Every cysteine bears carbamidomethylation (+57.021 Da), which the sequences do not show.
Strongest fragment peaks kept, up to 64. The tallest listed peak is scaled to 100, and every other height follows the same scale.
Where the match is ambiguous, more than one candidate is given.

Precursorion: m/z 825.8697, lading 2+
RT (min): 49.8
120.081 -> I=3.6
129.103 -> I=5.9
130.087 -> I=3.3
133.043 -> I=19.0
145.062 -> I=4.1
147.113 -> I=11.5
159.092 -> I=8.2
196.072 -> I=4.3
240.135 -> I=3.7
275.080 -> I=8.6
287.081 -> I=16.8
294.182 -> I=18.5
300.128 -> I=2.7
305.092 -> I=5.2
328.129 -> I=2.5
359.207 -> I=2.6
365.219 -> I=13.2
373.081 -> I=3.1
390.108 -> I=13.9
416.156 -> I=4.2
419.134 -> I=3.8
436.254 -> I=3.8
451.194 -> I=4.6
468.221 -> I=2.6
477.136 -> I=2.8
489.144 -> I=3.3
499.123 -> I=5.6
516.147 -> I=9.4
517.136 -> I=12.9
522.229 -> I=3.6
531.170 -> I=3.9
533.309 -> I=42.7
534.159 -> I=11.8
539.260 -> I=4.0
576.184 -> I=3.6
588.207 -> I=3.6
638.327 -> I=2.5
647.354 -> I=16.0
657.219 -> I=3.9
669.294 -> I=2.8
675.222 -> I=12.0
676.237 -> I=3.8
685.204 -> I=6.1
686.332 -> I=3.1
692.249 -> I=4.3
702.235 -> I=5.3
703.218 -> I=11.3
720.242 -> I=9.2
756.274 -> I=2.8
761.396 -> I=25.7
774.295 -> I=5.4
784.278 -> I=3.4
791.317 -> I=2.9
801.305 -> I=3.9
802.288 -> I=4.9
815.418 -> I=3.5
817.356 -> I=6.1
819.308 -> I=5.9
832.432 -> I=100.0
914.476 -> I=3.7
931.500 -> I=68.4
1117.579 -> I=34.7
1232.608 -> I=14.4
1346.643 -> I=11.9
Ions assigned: 147.11 (y1 +K); 294.18 (y2 +F); 365.22 (y3 +A); 436.25 (y4 +A); 533.31 (y5 +P); 647.35 (y6 +N); 761.40 (y7 +N); 832.43 (y8 +A); 931.50 (y9 +V); 1117.58 (y10 +W); 1232.61 (y11 +D); 1346.64 (y12 +N); 145.06 (b2 +GS); 305.09 (b3 +C); 419.13 (b4 +N); 534.16 (b5 +D); 720.24 (b6 +W); 819.31 (b7 +V); 129.10 (y1-H2O); 130.09 (y1-NH3); 914.48 (y9-NH3); 287.08 (b3-H2O); 516.15 (b5-H2O); 517.14 (b5-NH3); 702.24 (b6-H2O); 703.22 (b6-NH3); 801.31 (b7-H2O); 802.29 (b7-NH3); 692.25 (a6); 791.32 (a7); 817.36 (parent-NH3^2); 240.14 (int PAA); 275.08 (int CN); 300.13 (int ANN); 390.11 (int CND); 416.16 (int NDW); 576.18 (int CNDW); 120.08 (F immonium); 133.04 (C(cam) immonium); 159.09 (W immonium)
Peptide candidates:
1) GSCNDWVANNPAAFK - 99%
Formula: C71H103N21O23S
Error: -0.5 ppm
Matched intensity: 85%
Bond coverage: 13 of 14
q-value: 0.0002
Source protein: endo-1,3(4)-beta-glucanase (AO090003000825, Q2UKF8)
Location: 408-422
Neutral mass: 1649.725 Da

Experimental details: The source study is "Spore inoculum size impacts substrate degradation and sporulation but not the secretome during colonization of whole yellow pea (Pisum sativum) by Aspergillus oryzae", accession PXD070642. The study covers Lathyrus oleraceus and Aspergillus oryzae RIB40. Sample details: material: aqueous extract of colonized pea; time: 7 days; medium: whole yellow pea (solid-state fermentation). Cleaved with trypsin. Instrument | Orbitrap Exploris 480.